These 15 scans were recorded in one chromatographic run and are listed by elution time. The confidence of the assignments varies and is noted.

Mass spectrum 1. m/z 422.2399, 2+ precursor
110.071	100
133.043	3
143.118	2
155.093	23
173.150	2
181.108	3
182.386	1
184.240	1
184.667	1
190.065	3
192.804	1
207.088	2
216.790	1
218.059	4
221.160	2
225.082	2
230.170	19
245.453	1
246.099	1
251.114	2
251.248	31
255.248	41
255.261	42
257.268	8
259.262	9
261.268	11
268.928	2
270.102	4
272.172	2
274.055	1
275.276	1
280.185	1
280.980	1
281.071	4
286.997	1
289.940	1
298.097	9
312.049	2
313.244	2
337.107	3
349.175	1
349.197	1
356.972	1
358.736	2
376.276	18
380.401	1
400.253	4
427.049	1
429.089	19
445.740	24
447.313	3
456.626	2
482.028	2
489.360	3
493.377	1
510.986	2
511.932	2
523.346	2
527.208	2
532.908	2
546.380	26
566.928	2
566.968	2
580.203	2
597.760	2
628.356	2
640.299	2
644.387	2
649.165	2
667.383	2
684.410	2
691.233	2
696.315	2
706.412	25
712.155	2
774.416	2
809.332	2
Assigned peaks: no ion series assigned
Peptide call: no peptide assigned
Observed mass: 842.465 Da

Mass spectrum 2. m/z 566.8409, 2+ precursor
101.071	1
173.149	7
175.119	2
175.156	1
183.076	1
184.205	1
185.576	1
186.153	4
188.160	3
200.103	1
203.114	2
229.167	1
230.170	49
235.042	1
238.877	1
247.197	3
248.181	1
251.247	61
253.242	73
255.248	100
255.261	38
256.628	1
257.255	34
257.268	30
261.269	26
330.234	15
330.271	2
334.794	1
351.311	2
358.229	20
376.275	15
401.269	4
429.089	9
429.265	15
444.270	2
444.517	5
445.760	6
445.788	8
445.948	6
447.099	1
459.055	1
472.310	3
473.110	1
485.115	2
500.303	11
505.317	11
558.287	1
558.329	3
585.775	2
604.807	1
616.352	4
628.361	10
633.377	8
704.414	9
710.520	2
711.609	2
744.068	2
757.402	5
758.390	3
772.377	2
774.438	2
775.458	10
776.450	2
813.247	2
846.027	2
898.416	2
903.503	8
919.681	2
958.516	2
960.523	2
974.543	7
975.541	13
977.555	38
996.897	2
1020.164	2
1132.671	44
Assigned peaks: no ion series assigned
Peptide call: unidentified
Observed mass: 1131.667 Da

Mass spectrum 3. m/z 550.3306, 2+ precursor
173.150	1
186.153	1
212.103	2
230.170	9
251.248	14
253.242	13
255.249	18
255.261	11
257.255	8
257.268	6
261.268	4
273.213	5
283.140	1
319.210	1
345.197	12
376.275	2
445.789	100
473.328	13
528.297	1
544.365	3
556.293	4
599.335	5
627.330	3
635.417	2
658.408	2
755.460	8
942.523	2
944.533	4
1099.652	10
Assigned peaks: y1 +K[TMT6plex] (376.275), y2 +P (473.328), y6 (755.460), b1 +[TMT6plex]-D (345.197), b5 (627.330), a5 (599.335), prec (1099.652), cleaved tag (230.170)
Peptide call: [TMT6plex]-DGAPGPK[TMT6plex]
P(correct): 0.45
Could also be: none
Observed mass: 1098.647 Da

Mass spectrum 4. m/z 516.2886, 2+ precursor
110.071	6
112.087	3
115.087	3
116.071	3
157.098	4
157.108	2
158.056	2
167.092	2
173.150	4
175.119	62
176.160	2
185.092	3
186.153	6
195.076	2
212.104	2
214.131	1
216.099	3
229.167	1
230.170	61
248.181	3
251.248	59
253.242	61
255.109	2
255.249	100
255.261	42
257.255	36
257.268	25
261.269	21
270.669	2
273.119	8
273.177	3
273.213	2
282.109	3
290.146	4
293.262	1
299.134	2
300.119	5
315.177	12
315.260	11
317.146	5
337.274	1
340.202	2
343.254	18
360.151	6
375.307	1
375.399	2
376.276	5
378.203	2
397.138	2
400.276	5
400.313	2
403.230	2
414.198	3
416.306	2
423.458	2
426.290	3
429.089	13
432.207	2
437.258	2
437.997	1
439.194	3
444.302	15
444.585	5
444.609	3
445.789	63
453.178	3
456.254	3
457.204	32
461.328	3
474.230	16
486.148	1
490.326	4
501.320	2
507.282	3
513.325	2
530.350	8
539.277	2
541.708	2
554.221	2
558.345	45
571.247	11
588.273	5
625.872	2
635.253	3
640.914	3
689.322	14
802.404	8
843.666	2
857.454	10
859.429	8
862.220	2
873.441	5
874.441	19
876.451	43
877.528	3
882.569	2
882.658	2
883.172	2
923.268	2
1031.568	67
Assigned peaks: y1 +R (175.119), y2 +D (290.146), y4 +PS (474.230), y5 +N (588.273), y6 +T (689.322), b1 +[TMT6plex]-L (343.254), b2 +T (444.302), b3 +N (558.345), b6 +PSD (857.454), y1-H2O (157.108), y2-NH3 (273.119), y3-NH3 (360.151), y4-NH3 (457.204), y5-NH3 (571.247), b2-H2O (426.290), a1 (315.260), a2 (416.306), a3 (530.350), prec-H2O^2+ (507.282), prec (1031.568), internal PSD-H2O (282.109), internal NPS (299.134), internal PSD (300.119), immonium R-NH3 (112.087), cleaved tag (230.170)
Peptide call: [TMT6plex]-LTNPSDR
P(correct): 0.55
Could also be: none
Observed mass: 1030.563 Da

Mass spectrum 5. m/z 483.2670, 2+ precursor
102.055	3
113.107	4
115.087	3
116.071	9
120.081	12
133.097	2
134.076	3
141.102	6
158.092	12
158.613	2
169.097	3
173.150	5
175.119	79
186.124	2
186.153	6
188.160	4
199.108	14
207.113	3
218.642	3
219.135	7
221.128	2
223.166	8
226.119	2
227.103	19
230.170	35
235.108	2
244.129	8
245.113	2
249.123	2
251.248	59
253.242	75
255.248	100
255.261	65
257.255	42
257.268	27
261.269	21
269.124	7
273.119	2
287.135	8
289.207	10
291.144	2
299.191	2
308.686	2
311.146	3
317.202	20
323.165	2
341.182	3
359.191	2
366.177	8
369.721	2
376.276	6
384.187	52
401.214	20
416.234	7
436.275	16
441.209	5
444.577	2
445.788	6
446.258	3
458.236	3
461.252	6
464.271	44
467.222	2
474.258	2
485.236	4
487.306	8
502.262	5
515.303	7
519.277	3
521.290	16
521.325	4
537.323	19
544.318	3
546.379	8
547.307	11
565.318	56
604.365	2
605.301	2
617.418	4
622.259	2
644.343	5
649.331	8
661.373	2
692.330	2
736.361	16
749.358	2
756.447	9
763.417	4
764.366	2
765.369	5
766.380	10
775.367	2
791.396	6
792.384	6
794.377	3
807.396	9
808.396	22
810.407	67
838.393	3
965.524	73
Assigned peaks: no ion series assigned
Peptide call: unknown
Observed mass: 964.519 Da

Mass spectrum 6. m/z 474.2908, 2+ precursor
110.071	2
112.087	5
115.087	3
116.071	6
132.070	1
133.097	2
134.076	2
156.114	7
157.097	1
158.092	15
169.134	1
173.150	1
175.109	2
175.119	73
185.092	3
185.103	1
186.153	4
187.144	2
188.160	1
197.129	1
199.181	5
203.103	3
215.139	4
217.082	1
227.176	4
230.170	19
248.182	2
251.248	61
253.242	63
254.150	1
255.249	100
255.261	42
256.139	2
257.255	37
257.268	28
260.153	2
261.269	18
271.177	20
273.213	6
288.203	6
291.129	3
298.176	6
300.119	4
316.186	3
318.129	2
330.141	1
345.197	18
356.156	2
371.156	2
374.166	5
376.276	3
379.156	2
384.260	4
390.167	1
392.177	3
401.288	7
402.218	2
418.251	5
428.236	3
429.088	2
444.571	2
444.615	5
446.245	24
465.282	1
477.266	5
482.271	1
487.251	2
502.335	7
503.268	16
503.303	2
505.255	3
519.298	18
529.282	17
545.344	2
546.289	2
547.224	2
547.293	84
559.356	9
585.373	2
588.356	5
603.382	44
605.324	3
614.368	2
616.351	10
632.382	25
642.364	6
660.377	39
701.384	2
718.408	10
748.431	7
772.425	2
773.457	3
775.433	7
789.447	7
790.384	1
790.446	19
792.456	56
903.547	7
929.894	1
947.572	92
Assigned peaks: no ion series assigned
Peptide call: no confident match
Observed mass: 946.567 Da

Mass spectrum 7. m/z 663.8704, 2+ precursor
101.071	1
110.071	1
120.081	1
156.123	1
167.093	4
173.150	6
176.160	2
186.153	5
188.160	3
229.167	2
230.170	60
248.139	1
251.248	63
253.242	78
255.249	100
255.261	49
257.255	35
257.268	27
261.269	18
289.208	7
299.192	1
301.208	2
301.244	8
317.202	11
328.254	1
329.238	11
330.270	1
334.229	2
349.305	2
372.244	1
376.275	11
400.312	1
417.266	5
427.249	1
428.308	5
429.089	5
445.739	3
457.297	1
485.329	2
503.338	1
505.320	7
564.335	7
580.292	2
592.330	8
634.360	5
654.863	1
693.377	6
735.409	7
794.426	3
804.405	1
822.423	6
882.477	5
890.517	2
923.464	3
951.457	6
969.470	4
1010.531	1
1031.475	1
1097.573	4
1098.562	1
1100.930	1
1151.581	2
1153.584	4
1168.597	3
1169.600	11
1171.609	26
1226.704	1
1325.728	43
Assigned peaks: y1 +K[TMT6plex] (376.275), y2 +E (505.320), y3 +E (634.360), y4 +T (735.409), y5 +F (882.477), y6 +Q (1010.531), b1 +[TMT6plex]-S (317.202), b3 +QF (592.330), b4 +T (693.377), b5 +E (822.423), b6 +E (951.457), b2-H2O (427.249), b5-H2O (804.405), a1 (289.208), a2 (417.266), a3 (564.335), a5 (794.426), a6 (923.464), prec-H2O^2+ (654.863), immonium Q (101.071), immonium F (120.081), cleaved tag (230.170)
Peptide call: [TMT6plex]-SQFTEEK[TMT6plex]
P(correct): 0.90
Could also be: none
Formula: C53[13C]8H97N11[15N]2O19 | Monoisotopic mass: 1325.7233 Da | Observed mass: 1325.726 Da

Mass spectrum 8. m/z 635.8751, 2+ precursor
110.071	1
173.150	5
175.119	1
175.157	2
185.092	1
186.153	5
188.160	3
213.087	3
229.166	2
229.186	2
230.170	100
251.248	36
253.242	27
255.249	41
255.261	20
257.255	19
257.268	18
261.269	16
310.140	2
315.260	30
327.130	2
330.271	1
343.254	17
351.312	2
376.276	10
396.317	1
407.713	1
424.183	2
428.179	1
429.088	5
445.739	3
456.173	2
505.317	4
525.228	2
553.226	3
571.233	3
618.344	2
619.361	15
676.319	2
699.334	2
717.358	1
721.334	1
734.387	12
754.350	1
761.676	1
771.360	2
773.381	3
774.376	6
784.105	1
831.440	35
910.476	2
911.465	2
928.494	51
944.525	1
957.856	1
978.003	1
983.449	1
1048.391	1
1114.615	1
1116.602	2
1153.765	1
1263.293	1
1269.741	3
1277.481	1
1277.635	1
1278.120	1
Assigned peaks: y1 +K[TMT6plex] (376.276), y2 +E (505.317), y3 +N (619.361), y4 +D (734.387), y5 +P (831.440), y6 +P (928.494), b1 +[TMT6plex]-I (343.254), y4-NH3 (717.358), y5-NH3^2+ (407.713), y6-H2O (910.476), y6-NH3 (911.465), a1 (315.260), internal PPD (310.140), internal PDN (327.130), internal PPDN (424.183), internal PDNE (456.173), internal PPDNE (553.226), cleaved tag (230.170)
Peptide call: [TMT6plex]-IPPDNEK[TMT6plex]
P(correct): 0.90
Could also be: none
Formula: C51[13C]8H97N11[15N]2O17 | Monoisotopic mass: 1269.7334 Da | Taxon: Cyprinodon variegatus | Observed mass: 1269.736 Da

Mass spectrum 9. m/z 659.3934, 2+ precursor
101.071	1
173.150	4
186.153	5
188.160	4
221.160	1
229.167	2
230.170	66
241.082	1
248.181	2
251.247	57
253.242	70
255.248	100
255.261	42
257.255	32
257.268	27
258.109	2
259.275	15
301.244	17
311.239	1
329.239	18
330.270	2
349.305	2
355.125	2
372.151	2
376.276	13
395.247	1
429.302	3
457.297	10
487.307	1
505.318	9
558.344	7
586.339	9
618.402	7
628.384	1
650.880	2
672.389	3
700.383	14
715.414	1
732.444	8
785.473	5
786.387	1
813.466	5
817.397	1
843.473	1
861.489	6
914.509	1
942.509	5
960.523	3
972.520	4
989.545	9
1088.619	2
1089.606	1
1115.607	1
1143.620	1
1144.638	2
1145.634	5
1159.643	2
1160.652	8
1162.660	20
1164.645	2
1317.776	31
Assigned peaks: y1 +K[TMT6plex] (376.276), y2 +E (505.318), y3 +L (618.402), y4 +N (732.444), y5 +E (861.489), y6 +Q (989.545), b1 +[TMT6plex]-V (329.239), b2 +Q (457.297), b3 +E (586.339), b4 +N (700.383), b5 +L (813.466), b6 +E (942.509), y2-H2O (487.307), y4-NH3 (715.414), y5-H2O (843.473), y6-NH3 (972.520), a1 (301.244), a2 (429.302), a3 (558.344), a4 (672.389), a5 (785.473), a6 (914.509), prec-NH3^2+ (650.880), prec (1317.776), internal QEN (372.151), immonium Q (101.071), cleaved tag (230.170)
Peptide call: [TMT6plex]-VQENLEK[TMT6plex]
P(correct): 0.95
Could also be: none
Formula: C52[13C]8H102N12[15N]2O18 | Monoisotopic mass: 1316.7706 Da | Taxon: Cyprinodon variegatus | Observed mass: 1316.772 Da

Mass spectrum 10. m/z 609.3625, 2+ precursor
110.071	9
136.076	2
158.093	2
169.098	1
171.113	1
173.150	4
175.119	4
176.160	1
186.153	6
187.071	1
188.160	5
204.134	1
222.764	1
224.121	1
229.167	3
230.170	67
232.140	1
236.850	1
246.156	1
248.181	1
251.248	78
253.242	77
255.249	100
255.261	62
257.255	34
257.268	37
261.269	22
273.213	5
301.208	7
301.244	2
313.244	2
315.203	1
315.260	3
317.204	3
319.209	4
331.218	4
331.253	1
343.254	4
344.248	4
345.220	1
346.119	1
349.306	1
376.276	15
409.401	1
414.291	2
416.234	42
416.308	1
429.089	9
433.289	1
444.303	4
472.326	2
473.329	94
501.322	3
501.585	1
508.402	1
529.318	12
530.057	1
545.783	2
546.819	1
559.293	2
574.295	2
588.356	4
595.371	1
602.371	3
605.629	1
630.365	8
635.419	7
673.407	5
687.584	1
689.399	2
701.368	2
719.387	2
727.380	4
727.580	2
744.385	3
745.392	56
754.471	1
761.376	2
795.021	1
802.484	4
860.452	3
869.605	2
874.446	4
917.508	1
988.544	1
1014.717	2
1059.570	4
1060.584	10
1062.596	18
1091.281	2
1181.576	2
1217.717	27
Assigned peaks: y1 +K[TMT6plex] (376.276), y2 +P (473.329), y3 +D (588.356), y4 +T (689.399), y5 +L (802.484), y6 +D (917.508), b1 +[TMT6plex]-A (301.208), b2 +D (416.234), b3 +L (529.318), b4 +T (630.365), b5 +D (745.392), b5-H2O (727.380), a1 (273.213), a3 (501.322), a4 (602.371), prec (1217.717), cleaved tag (230.170)
Peptide call: [TMT6plex]-ADLTDPK[TMT6plex]
P(correct): 0.90
Could also be: none
Formula: C48[13C]8H94N10[15N]2O17 | Monoisotopic mass: 1216.7069 Da | Taxon: Cyprinodon variegatus | Observed mass: 1216.710 Da

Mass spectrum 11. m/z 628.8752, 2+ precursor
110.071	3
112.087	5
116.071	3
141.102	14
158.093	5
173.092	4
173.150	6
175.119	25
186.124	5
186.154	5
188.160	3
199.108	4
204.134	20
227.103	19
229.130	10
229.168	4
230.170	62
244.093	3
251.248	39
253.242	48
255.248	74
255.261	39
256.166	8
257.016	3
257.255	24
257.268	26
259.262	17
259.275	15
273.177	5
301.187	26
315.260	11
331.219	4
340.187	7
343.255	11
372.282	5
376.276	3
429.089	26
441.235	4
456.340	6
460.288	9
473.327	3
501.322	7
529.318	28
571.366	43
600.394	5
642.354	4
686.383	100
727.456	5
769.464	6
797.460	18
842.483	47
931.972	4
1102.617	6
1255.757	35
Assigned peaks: y1 +R (175.119), y4 +LTA (460.288), y6 +PE (686.383), b1 +[TMT6plex]-I (343.255), b2 +L (456.340), b3 +D (571.366), b5 +PE (797.460), y1-NH3 (158.093), y2-NH3 (229.130), a1 (315.260), a5 (769.464), internal PEL (340.187), internal PELT (441.235), immonium R-NH3 (112.087), cleaved tag (230.170)
Peptide call: [TMT6plex]-ILDPELTAR
P(correct): 0.50
Could also be: none
Observed mass: 1255.736 Da

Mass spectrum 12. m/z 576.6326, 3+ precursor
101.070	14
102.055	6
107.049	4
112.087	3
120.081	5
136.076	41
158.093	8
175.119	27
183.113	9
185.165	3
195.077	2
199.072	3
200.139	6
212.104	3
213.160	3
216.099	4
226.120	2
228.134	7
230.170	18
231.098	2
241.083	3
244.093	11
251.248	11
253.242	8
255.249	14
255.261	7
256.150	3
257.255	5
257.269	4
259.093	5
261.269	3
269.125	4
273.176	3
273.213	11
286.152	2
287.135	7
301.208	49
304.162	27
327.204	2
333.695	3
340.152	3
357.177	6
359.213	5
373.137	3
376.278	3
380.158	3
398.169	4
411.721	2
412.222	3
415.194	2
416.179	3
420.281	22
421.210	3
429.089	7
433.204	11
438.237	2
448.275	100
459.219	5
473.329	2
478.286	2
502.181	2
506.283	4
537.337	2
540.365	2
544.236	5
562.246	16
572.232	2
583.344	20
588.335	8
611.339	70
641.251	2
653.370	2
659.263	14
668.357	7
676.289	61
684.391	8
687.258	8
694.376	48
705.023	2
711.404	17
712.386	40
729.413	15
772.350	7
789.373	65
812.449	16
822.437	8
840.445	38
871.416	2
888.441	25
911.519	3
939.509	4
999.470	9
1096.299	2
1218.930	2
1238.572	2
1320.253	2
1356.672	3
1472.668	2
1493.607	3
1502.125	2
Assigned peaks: y1 +R (175.119), y2 +E (304.162), y3 +E (433.204), y4 +E (562.246), y5 +N (676.289), y6 +L (789.373), y7 +V (888.441), b1 +[TMT6plex]-A (301.208), b2 +F (448.275), b3 +Y (611.339), b4 +T (712.386), b5 +Q (840.445), b6 +V (939.509), y1-NH3 (158.093), y2-H2O (286.152), y2-NH3 (287.135), y3-H2O (415.194), y3-NH3 (416.179), y4-H2O (544.236), y5-NH3 (659.263), y6-NH3 (772.350), y7-NH3 (871.416), y8-NH3 (999.470), b4-H2O (694.376), b5-H2O (822.437), a1 (273.213), a2 (420.281), a3 (583.344), a4 (684.391), a5 (812.449), a6 (911.519), internal VL-CO (185.165), internal QV-CO (200.139), internal VL (213.160), internal NE-CO (216.099), internal QV (228.134), internal EE-CO (231.098), internal EE-H2O (241.083), internal NE (244.093), internal EE (259.093), internal VLN (327.204), internal LNE (357.177), internal NEE (373.137), internal NEEE (502.181), immonium Q (101.070), immonium E (102.055), immonium R-NH3 (112.087), immonium F (120.081), immonium Y (136.076), cleaved tag (230.170)
Peptide call: [TMT6plex]-AFYTQVLNEEER
P(correct): 0.99
Could also be: none
Formula: C74[13C]4H119N18[15N]O25 | Monoisotopic mass: 1726.8729 Da | Taxon: Cyprinodon variegatus | Observed mass: 1726.876 Da

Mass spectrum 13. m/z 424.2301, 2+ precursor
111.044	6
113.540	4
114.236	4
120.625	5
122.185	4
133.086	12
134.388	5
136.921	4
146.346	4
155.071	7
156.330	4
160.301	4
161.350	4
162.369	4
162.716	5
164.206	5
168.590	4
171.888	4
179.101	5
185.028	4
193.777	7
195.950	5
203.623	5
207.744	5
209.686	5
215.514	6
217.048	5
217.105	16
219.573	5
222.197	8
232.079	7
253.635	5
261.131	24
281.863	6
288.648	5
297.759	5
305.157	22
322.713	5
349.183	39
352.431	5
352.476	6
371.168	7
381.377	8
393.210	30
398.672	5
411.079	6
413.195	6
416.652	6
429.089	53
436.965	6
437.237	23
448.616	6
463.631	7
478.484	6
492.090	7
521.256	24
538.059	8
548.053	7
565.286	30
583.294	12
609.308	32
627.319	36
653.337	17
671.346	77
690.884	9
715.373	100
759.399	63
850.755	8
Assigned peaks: no ion series assigned
Peptide call: no confident match
Observed mass: 846.446 Da

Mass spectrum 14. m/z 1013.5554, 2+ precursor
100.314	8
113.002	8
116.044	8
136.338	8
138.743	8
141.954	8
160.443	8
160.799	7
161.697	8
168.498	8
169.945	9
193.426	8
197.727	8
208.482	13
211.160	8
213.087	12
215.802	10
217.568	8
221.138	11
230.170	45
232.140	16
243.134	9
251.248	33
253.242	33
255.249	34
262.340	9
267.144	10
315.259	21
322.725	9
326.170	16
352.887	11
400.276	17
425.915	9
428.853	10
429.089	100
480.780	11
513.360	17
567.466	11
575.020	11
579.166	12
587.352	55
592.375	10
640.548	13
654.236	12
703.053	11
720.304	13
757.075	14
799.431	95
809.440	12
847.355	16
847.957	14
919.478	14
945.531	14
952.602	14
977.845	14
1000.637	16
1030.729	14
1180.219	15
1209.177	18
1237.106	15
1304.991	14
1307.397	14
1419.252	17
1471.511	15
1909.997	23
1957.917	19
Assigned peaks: y2 +GR (232.140), y5 +ILE (587.352), y7 +PD (799.431), b2 +[TMT6plex]-IG (400.276), b3 +I (513.360), a1 (315.259), cleaved tag (230.170)
Peptide call: [TMT6plex]-IGIIGGSGLDDPDILEGR
P(correct): 0.90
Could also be: none
Formula: C85[13C]4H149N22[15N]O30 | Monoisotopic mass: 2025.0945 Da | Taxon: Cyprinodon variegatus | Observed mass: 2025.096 Da

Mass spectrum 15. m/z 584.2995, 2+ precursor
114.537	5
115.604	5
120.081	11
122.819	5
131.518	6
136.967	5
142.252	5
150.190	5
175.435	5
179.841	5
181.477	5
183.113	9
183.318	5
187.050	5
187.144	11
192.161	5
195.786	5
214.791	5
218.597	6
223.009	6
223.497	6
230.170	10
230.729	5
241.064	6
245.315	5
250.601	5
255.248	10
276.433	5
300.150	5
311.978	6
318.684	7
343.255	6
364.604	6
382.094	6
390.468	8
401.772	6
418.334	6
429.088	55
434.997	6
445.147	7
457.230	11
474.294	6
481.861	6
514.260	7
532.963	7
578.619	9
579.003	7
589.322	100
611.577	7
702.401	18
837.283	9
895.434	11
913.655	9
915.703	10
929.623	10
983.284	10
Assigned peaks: no ion series assigned
Peptide call: unassigned
Observed mass: 1166.584 Da

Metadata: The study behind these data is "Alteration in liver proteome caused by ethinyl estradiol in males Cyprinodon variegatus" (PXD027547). The sample derives from Cyprinodon variegatus. Sample conditions: run type: fraction series; material: liver; sex: male; TMT mix: 5 ethinyl estradiol 100 ng/L pools and 5 solvent control (DMSO) pools; time: 7 days exposure. Peptides were produced with trypsin as the protease. MS used: LTQ Orbitrap Elite.